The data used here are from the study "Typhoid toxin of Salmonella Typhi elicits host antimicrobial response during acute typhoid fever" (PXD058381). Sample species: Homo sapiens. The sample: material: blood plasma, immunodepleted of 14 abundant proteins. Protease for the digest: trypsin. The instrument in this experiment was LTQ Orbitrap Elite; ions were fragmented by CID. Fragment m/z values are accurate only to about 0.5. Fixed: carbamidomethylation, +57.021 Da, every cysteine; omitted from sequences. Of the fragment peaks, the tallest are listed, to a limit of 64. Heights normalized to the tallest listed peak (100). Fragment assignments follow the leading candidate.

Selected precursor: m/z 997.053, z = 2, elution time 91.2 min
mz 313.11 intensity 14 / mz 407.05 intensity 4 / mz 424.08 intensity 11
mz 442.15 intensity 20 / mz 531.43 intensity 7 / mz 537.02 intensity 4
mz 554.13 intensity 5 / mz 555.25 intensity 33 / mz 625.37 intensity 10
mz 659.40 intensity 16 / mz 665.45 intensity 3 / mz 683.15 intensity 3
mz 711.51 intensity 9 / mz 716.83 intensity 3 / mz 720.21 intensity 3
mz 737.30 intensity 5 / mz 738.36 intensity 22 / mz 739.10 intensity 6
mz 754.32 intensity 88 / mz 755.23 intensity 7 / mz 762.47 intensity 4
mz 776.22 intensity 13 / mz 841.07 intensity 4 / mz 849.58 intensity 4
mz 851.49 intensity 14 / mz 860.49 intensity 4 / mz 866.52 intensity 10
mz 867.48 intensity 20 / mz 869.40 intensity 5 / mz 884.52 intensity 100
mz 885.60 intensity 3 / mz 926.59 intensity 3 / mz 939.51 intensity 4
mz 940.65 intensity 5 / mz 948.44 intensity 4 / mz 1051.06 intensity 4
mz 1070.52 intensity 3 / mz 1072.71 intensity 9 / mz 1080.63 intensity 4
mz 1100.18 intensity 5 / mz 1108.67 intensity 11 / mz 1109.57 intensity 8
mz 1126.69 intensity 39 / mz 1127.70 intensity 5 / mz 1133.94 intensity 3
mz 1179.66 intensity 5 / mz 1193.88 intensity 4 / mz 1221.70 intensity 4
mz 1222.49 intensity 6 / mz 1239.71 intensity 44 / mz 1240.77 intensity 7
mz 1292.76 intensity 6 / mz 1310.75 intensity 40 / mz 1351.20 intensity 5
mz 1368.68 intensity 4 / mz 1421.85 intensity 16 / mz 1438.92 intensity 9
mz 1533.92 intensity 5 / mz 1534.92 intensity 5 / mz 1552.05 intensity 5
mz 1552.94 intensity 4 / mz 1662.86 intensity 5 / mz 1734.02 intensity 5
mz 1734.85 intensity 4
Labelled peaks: 531.43 is y5; 659.40 is y6; 884.52 is y8; 1126.69 is y10; 1239.71 is y11; 1310.75 is y12; 1438.92 is y13; 1552.05 is y14; 841.07 is y15++; 869.40 is y16++; 926.59 is y17++; 313.11 is b3; 442.15 is b4; 555.25 is b5; 754.32 is b7; 867.48 is b8; 1662.86 is b15; 1734.02 is b16; 866.52 is y8-H2O; 1108.67 is y10-H2O; 1221.70 is y11-H2O; 1292.76 is y12-H2O; 1421.85 is y13-NH3; 860.49 is y16-H2O++; 424.08 is b4-H2O; 665.45 is b6-H2O; 737.30 is b7-NH3; 849.58 is b8-H2O; 755.23 is b7 M+1; 885.60 is y8 M+1; 1127.70 is y10 M+1; 1240.77 is y11 M+1; 1552.94 is y14 M+1; 1734.85 is b16 M+1
Putative peptide: (+27.99)-LNGEIQALELPQKAEALK (prob. 90%)
Elemental formula: C88H149N23O29
Explained intensity: 75%
Cleavages seen: 13 of 17
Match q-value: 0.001
Protein: Apolipoprotein B-100 (APOB, P04114)
Position in protein: 2450-2467
Protein's organism: Homo sapiens
Neutral mass: 1992.091 Da
Residues whose order the peaks leave open: E9-L10, P11-Q12, A14-E15, L17-K18